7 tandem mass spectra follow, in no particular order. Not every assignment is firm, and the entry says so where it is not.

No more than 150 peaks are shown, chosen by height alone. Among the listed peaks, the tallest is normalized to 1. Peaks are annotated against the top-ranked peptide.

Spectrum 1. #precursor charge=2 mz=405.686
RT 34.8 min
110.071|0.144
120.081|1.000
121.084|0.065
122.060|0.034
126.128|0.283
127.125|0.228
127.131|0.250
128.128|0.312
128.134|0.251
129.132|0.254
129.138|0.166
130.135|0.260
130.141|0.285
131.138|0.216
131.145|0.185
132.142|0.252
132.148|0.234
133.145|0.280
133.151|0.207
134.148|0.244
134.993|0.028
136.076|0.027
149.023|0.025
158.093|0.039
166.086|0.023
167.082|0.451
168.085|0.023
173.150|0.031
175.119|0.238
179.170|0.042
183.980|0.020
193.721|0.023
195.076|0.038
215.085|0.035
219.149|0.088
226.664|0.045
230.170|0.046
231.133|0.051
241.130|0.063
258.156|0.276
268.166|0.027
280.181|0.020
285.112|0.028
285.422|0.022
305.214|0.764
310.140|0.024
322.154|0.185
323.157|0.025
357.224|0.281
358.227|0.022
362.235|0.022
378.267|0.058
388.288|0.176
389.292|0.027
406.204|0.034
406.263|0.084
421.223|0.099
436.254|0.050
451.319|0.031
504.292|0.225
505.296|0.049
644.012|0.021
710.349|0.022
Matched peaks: no assignments
Peptide candidates: no reliable match

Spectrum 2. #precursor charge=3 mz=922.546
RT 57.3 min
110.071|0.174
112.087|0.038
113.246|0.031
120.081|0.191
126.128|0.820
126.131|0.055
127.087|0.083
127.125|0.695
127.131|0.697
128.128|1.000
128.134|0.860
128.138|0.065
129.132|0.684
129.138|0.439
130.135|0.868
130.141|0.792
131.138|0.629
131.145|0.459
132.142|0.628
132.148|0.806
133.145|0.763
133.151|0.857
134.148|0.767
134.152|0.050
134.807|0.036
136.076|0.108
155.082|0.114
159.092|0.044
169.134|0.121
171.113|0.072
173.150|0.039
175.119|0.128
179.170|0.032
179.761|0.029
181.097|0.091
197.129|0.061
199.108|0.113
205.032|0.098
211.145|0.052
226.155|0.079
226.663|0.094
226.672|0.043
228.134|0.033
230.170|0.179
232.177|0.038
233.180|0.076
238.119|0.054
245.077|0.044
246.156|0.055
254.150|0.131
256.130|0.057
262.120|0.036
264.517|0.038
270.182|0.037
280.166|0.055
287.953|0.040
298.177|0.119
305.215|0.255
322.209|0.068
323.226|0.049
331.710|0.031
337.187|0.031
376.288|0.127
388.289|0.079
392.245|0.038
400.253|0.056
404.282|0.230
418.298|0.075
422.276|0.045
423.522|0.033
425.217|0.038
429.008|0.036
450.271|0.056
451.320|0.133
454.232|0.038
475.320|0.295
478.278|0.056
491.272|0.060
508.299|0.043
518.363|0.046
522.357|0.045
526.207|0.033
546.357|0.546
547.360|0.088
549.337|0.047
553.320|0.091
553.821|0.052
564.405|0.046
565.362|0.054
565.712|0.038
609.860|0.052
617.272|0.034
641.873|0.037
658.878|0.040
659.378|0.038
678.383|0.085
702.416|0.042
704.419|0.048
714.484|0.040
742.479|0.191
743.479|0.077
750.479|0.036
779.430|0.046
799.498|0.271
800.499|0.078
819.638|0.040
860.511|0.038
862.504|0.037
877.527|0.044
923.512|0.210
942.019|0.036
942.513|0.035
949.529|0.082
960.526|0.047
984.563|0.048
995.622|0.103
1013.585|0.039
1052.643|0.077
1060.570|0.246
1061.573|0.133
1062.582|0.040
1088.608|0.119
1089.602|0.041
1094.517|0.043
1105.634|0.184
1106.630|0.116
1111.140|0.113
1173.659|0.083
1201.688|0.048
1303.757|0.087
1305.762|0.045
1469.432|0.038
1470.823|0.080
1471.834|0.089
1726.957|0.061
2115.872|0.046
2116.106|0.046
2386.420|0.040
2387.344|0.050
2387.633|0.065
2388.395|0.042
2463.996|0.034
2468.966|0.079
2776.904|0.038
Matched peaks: no assignments
Peptide candidates: no confident match

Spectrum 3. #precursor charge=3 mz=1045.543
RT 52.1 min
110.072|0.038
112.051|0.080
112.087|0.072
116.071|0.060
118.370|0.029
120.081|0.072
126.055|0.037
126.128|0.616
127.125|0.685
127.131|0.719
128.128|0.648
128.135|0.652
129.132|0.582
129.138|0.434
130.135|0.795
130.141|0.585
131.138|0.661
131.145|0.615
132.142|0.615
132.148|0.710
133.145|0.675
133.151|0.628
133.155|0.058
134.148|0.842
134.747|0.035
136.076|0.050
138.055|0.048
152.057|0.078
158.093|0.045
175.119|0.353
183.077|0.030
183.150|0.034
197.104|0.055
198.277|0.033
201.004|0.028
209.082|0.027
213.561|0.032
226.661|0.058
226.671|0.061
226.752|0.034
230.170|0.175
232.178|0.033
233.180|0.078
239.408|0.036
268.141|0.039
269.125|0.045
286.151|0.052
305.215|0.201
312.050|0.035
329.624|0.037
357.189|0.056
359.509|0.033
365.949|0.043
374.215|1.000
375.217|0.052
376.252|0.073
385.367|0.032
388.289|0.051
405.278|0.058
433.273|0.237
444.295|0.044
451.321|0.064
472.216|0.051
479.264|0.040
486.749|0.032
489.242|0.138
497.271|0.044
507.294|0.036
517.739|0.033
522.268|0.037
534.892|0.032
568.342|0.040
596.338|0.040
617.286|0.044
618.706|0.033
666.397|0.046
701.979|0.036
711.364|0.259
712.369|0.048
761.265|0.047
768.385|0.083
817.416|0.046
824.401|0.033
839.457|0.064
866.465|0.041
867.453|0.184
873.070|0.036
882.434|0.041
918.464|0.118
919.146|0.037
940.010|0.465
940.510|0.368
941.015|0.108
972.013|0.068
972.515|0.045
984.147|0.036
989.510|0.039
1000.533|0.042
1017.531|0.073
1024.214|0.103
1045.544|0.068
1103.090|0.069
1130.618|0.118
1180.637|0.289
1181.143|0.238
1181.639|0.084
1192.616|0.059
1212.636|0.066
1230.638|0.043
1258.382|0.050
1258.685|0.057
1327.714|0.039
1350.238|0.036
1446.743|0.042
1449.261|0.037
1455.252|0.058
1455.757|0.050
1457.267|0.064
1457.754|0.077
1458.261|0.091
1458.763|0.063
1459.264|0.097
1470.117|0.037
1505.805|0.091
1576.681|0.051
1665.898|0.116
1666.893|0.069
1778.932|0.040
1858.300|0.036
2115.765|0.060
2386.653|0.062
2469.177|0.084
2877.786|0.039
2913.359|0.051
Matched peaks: no assignments
Peptide candidates: no confident match

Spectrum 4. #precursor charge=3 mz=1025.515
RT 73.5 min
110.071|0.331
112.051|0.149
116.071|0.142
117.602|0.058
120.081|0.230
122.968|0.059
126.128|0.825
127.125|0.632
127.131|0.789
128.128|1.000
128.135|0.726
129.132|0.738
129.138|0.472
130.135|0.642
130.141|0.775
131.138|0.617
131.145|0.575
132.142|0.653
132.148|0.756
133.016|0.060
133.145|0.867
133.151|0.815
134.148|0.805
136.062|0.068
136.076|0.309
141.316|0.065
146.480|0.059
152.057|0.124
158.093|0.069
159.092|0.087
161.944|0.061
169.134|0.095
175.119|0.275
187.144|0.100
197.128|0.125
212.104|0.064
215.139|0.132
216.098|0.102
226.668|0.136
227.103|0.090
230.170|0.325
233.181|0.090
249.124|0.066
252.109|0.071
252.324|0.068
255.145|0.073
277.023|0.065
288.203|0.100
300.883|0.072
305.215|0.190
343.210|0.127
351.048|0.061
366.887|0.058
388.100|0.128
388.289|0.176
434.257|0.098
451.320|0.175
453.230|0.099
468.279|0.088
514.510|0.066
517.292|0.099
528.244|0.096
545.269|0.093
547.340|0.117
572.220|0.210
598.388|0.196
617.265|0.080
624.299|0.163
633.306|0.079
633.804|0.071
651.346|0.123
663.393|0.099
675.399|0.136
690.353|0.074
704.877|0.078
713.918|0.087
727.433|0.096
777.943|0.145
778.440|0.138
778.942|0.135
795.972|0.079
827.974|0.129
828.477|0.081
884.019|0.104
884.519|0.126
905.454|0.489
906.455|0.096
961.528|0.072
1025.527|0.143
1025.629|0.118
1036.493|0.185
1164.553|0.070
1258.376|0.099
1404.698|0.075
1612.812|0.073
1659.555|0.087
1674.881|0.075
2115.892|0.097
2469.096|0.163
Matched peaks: no assignments
Peptide candidates: unknown

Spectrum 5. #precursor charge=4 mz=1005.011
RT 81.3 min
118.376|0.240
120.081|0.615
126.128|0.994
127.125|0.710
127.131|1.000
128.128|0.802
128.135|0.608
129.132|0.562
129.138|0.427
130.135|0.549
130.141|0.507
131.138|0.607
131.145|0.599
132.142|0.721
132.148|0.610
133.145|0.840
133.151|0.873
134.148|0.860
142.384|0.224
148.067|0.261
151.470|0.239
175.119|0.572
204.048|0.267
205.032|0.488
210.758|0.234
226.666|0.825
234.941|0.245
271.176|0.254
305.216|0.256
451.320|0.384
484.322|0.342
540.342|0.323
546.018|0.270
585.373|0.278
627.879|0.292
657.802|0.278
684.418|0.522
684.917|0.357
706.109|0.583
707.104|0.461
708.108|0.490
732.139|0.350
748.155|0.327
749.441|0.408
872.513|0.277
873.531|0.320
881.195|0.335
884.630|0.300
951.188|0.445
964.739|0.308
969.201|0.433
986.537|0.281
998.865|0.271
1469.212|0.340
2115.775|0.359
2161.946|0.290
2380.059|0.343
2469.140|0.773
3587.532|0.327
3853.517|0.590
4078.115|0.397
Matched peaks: no assignments
Peptide candidates: no peptide assigned

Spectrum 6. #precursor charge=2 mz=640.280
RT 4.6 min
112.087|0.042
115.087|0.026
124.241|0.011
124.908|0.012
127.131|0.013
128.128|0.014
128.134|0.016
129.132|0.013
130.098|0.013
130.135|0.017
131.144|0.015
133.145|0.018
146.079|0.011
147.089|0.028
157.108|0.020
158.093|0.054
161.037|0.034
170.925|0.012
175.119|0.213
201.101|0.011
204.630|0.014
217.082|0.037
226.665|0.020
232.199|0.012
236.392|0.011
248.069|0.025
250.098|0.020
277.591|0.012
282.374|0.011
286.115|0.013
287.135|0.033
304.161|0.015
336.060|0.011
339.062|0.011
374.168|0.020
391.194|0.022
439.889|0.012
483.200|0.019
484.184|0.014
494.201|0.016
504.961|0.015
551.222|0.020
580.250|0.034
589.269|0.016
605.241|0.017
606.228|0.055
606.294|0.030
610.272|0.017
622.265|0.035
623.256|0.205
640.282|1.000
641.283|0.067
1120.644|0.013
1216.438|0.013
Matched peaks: no assignments
Peptide candidates: unassigned

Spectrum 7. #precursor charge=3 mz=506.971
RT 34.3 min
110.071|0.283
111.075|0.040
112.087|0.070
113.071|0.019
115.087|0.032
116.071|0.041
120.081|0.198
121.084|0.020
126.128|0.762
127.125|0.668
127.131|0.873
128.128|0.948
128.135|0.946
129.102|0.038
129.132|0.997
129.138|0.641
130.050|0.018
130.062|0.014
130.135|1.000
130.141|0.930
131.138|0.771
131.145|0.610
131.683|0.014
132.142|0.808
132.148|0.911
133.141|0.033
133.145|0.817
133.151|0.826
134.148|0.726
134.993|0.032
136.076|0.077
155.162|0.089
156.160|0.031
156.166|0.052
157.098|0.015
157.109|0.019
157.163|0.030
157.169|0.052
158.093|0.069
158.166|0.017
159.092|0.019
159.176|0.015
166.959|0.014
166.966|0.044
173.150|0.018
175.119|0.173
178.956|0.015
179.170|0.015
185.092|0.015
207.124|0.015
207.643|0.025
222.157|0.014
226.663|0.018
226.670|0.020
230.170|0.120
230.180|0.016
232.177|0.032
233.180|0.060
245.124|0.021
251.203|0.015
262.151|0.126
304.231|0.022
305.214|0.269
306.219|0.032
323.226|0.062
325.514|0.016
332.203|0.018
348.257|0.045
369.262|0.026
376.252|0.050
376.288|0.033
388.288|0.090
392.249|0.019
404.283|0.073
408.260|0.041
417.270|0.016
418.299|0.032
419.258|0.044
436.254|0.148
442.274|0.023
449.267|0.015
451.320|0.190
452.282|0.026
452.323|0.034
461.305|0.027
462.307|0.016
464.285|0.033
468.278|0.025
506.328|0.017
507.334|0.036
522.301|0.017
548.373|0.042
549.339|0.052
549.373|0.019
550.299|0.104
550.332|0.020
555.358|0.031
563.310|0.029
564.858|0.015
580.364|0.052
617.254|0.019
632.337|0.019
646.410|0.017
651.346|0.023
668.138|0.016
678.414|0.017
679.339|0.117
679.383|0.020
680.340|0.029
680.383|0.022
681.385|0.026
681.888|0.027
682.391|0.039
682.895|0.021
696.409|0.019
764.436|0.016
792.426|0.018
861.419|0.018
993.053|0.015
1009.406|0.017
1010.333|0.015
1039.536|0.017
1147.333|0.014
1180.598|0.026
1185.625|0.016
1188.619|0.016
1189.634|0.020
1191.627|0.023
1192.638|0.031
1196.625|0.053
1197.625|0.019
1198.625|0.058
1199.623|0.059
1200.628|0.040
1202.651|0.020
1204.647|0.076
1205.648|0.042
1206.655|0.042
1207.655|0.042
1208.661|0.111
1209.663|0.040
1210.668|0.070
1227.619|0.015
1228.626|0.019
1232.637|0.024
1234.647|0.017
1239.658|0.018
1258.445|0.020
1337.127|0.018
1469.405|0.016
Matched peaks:
- y1 +R, 175.119
- y2 +S, 262.151
- b1 +[TMTpro]-M, 436.254
- b2 +L, 549.339
- b3 +F, 696.409
- b4^2 +K[TMTpro], 564.858
- y1-H2O, 157.109
- y1-NH3, 158.093
- y2-NH3, 245.124
- a1, 408.260
- Imm-R-NH3, 112.087
- Imm-F, 120.081
- tag ion, 305.214
- reporter ion, 126.128
- reporter ion, 127.125
- reporter ion, 127.131
- reporter ion, 128.128
- reporter ion, 128.135
- reporter ion, 129.132
- reporter ion, 129.138
- reporter ion, 130.135
- reporter ion, 130.141
- reporter ion, 131.138
- reporter ion, 131.145
- reporter ion, 132.142
- reporter ion, 132.148
- reporter ion, 133.141
- reporter ion, 133.145
- reporter ion, 133.151
- reporter ion, 134.148
- Imm-F+i, 121.084
- tag ion+i, 306.219
Peptide candidates:
* [TMTpro]-MLFK[TMTpro]ESR (confidence 0.65)
* other (confidence 0.35)

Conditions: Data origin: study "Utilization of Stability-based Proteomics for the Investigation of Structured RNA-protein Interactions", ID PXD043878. The sample was obtained from Homo sapiens. Experimental condition: strain: LNCaP; material: nuclear lysate. Proteolytic enzyme: trypsin. Instrument = Orbitrap Exploris 480; fragmentation = HCD.